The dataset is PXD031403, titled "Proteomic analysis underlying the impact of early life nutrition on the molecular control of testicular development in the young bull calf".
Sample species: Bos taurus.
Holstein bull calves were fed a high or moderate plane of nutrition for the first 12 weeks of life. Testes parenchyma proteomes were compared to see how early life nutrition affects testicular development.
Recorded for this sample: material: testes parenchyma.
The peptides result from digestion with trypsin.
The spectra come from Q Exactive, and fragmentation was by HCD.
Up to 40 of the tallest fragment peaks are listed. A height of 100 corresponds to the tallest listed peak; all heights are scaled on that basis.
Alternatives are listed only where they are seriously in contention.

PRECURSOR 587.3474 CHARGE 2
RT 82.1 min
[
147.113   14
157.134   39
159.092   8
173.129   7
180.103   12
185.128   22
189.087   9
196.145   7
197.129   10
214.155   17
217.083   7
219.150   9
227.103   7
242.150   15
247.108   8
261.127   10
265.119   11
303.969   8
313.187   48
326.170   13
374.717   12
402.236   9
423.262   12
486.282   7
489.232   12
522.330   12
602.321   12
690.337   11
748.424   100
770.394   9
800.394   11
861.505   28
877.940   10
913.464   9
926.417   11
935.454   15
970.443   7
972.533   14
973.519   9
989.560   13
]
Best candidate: ALQIPEVYLK
Estimated confidence: 0.99
Error: -0.2 ppm
Neutral mass: 1172.680 Da
Peak labels:
147.113  y(1)
157.134  a(2)
185.128  b(2)
214.155  int. LQ-CO
227.103  int. PE
242.150  int. LQ
313.187  b(3)
326.170  int. PEV
374.717  y(6)(2+)
423.262  y(3)
486.282  y(8)-H2O(2+)
489.232  int. PEVY
522.330  y(4)
602.321  int. PEVYL
748.424  y(6)
861.505  y(7)
972.533  y(8)-NH3
989.560  y(8)